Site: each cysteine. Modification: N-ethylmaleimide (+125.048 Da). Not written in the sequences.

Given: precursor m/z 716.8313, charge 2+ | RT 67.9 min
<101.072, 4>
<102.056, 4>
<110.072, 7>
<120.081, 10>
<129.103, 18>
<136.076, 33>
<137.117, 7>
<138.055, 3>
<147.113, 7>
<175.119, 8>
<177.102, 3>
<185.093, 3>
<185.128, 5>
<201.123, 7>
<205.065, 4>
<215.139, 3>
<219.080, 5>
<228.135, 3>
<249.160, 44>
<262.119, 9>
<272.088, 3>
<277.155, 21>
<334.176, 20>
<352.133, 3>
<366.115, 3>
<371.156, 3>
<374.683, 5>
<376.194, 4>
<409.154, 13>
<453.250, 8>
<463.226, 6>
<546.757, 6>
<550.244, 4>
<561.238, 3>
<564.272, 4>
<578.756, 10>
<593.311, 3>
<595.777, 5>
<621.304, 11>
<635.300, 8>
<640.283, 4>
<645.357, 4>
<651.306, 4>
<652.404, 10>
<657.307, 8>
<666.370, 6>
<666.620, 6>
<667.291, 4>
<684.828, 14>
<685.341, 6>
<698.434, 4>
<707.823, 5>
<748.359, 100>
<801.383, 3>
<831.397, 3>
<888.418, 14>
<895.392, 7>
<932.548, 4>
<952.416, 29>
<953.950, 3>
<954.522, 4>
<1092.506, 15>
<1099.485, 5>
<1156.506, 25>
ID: YLGFGM[+15.9949]PSTSGSGR
Certainty: near certain
Modifications: oxidation on M6; Theoretical neutral mass: 1431.6453 Da; Precursor error: +1.9 ppm; Explained intensity: 73%; Cleavages seen: 11 of 13; Protein match: Caseinolytic protease chaperone subunit, isoform C (ClpX, A0A0B4LID7); Position in protein: 480-493; Species: Drosophila melanogaster; Precursor neutral mass: 1431.648 Da; Residues the ladder does not order: G11-G13
Assigned peaks: 175.119 = y1+ | 376.194 = y4+ | 463.226 = y5+ | 564.272 = y6+ | 651.306 = y7+ | 748.359 = y8+ | 374.683 = y8++ | 895.392 = y9+ | 952.416 = y10+ | 1099.485 = y11+ | 550.244 = y11++ | 1156.506 = y12+ | 578.756 = y12++ | 635.300 = y13++ | 277.155 = b2+ | 334.176 = b3+ | 831.397 = y9-CH4SO+ | 888.418 = y10-CH4SO+ | 1092.506 = y12-CH4SO+ | 546.757 = y12-CH4SO++ | 621.304 = b6-CH4SO+ | 667.291 = b6-H2O+ | 249.160 = a2+ | 684.828 = precursor-CH4SO++ | 707.823 = precursor-H2O++ | 185.093 = internal-PS | 205.065 = internal-GM[+15.9949] | 262.119 = internal-GFG | 352.133 = internal-FGM[+15.9949] | 409.154 = internal-GFGM[+15.9949] | 120.081 = imm. F | 136.076 = imm. Y

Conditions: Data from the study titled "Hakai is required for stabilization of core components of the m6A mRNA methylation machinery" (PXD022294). The sample originates from Drosophila melanogaster. Conditions of this sample: strain: S2R+; material: cells; silac mix: Hakai knockdown (heavy) vs lacZ control knockdown (light), forward. The enzyme used for digestion was trypsin. The instrument in this experiment was Q Exactive Plus; ions were fragmented by HCD.